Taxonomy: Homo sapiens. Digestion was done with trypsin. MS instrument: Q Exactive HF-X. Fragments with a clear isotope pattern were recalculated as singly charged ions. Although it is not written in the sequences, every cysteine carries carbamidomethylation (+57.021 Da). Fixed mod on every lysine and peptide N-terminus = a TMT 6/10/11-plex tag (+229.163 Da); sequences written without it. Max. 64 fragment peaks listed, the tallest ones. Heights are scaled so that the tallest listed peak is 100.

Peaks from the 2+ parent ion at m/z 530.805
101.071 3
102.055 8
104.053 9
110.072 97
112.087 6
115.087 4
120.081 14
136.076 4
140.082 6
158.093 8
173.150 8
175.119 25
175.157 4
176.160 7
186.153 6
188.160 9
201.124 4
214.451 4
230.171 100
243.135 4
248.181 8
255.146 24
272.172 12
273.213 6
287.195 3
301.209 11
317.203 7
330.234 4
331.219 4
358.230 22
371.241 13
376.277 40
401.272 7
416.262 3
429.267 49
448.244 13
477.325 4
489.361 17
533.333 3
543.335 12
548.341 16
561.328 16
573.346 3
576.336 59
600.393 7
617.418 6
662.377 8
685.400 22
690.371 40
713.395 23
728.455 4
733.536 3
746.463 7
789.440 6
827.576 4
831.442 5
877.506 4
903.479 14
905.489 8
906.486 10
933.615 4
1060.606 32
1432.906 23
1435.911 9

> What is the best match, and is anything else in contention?
SMLEVPR
Confidence: confident

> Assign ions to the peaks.
102.06 is immonium E, 104.05 is immonium M, 112.09 is immonium R-NH3, 158.09 is y1-NH3, 175.12 is y1, 230.17 is cleaved tag, 255.15 is y2-NH3, 272.17 is y2, 317.20 is b1, 371.24 is y3, 448.24 is b2, 533.33 is a3, 561.33 is b3, 662.38 is a4, 690.37 is b4, 789.44 is b5, 1060.61 is precursor

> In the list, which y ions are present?
y1, y2 and y3.

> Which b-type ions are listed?
b1, b2, b3, b4 and b5.

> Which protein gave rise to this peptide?
Alpha-protein kinase 3 (ALPK3, Q96L96), residues 1222 to 1228; the same sequence is also encoded elsewhere (other genes: 1).

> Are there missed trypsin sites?
No missed sites.